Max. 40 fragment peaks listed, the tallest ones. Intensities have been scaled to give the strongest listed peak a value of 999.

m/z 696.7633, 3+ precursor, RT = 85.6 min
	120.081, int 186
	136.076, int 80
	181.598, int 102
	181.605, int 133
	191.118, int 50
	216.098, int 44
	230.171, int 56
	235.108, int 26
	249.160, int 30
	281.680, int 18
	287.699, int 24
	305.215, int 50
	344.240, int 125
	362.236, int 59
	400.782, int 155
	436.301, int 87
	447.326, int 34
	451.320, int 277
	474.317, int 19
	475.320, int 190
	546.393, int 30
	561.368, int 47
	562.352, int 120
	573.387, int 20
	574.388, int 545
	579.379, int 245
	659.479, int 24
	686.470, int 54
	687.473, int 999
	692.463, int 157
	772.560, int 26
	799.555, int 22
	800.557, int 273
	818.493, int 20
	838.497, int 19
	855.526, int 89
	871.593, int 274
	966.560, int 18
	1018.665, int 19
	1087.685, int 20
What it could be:
#1 [TMTpro]-GLVLIAFSQYLQK[TMTpro], 99%
Precursor error: +2.0 ppm; Backbone bonds with an ion: 11 of 12; Order not shown by the fragments: S8-Q9
Matched peaks: y1 +K[TMTpro] = 451.32 | y2 +Q = 579.38 | y3 +L = 692.46 | y4 +Y = 855.53 | b1 +[TMTpro]-G = 362.24 | b2 +L = 475.32 | b3 +V = 574.39 | b4 +L = 687.47 | b5 +I = 800.56 | b6 +A = 871.59 | b7 +F = 1018.67 | y2-H2O = 561.37 | y2-NH3 = 562.35 | y2-NH3++ = 281.68 | y4-NH3 = 838.50 | y5-NH3 = 966.56 | b8-H2O = 1087.69 | a2 = 447.33 | a3 = 546.39 | a4 = 659.48 | a5 = 772.56 | SQ internal = 216.10 | FS internal = 235.11 | imm(F) = 120.08 | imm(Y) = 136.08 | tag ion = 305.22

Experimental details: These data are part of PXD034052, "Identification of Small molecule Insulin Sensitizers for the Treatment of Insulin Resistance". The sample is from Mus musculus. The sample: multiplex: pooled TMTpro-16plex channels of mixed experimental conditions. The protease used was trypsin. The fragmentation method was HCD, and the measurements were made on Orbitrap Eclipse.